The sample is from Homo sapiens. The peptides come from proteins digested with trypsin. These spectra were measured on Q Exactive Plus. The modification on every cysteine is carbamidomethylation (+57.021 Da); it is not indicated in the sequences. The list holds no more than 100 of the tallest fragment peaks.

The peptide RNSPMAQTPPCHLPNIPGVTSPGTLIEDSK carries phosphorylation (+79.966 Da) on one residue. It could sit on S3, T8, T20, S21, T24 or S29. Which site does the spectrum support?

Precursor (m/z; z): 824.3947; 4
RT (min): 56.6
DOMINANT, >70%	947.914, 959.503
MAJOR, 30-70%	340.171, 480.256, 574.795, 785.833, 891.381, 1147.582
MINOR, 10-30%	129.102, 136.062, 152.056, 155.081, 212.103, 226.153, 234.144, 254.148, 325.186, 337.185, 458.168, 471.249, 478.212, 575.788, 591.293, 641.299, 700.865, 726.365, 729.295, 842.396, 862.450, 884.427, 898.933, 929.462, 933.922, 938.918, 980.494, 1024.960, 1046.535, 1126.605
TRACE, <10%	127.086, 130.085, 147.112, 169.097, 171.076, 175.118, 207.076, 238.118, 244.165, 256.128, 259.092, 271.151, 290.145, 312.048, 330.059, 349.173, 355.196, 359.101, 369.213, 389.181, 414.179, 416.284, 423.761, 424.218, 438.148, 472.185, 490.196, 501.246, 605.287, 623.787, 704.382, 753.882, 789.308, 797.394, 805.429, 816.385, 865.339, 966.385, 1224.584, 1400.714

So it is S3: RNS[+79.9663]PMAQTPPCHLPNIPGVTSPGTLIEDSK. b3 at 438.148 and b7 at 865.339: consistent with S3, not with T8. The modification must be on S3, not on T20, to fit b13++ at 785.833, b15++ at 891.381 and y11 at 1147.582. S3, not S21, is consistent with b13++ at 785.833, b15++ at 891.381 and y11 at 1147.582.

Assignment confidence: secure
Labelled peaks: 127.086 (internal-PG-CO); 129.102 (y1-H2O); 130.085 (y1-NH3); 147.112 (y1); 155.081 (internal-PG); 212.103 (internal-PN); 234.144 (y2); 238.118 (internal-PGT-H2O); 254.148 (internal-PGV); 256.128 (internal-PGT); 271.151 (b2); 325.186 (internal-LPN); 340.171 (b3-H3PO4); 349.173 (y3); 355.196 (internal-PGVT); 369.213 (internal-PGTL); 424.218 (internal-QTPP); 438.148 (b3); 471.249 (y9-H2O++); 478.212 (y4); 480.256 (y9++); 591.293 (y5); 605.287 (internal-PPCHL); 700.865 (y14++); 704.382 (y6); 729.295 (b12++); 785.833 (b13++); 805.429 (y7); 842.396 (b15-H3PO4++); 862.450 (y8); 865.339 (b7); 891.381 (b15++); 898.933 (b16-H3PO4++); 938.918 (b16-H2O++); 959.503 (y9); 966.385 (b8); 1024.960 (b18++); 1046.535 (y10); 1147.582 (y11); 1400.714 (y14)